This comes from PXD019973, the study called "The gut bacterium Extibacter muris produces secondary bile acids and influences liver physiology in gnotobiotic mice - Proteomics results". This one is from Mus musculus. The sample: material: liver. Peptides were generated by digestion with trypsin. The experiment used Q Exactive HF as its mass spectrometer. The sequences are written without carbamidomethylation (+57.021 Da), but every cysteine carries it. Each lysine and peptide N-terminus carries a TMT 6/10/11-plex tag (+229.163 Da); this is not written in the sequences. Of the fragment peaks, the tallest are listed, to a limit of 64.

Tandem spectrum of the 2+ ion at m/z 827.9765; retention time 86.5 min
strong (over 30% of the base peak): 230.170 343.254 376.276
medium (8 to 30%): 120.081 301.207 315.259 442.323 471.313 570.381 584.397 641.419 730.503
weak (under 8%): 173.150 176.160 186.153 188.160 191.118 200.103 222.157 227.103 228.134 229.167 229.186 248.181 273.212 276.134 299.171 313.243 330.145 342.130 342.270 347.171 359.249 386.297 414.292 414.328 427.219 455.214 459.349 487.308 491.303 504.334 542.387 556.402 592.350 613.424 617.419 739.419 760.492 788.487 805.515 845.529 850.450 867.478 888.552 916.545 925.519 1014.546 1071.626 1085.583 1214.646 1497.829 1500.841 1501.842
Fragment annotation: imm. F = 120.081, int. QA = 200.103, int. VQ = 228.134, tag ion = 230.170, int. FQ = 276.134, int. VQA = 299.171, a1 = 315.259, b1 = 343.254, int. QAF = 347.171, y1-NH3 = 359.249, y1 = 376.276, a2 = 414.328, b2 = 442.323, y2 = 491.303, a3 = 542.387, b3 = 570.381, y3 = 592.350, a4 = 613.424, b4 = 641.419, y4 = 739.419, a5 = 760.492, b5 = 788.487, y5-NH3 = 850.450, y5 = 867.478, a6 = 888.552, b6 = 916.545, y6 = 1014.546, y7 = 1085.583
Proposed sequence: LVQAFQFTDK, 0.90
Modified residues: only the fixed ones
Monoisotopic mass: 1653.9496 Da
Bond coverage: 9 of 9
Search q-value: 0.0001
Protein match: Peroxiredoxin-1 (Prdx1, P35700)
Protein positions: 159-168
Measured neutral mass: 1653.938 Da
Stretches of unproven order: none
Apparently also in the isolation window: AIGLPEDLIQK, charge 2, m/z 828.01; its peaks: b2 = 414.292, b3 = 471.313, y2 = 504.334, b4 = 584.397, y3 = 617.419, y4 = 730.503, y5 = 845.529, b7 = 925.519, y7 = 1071.626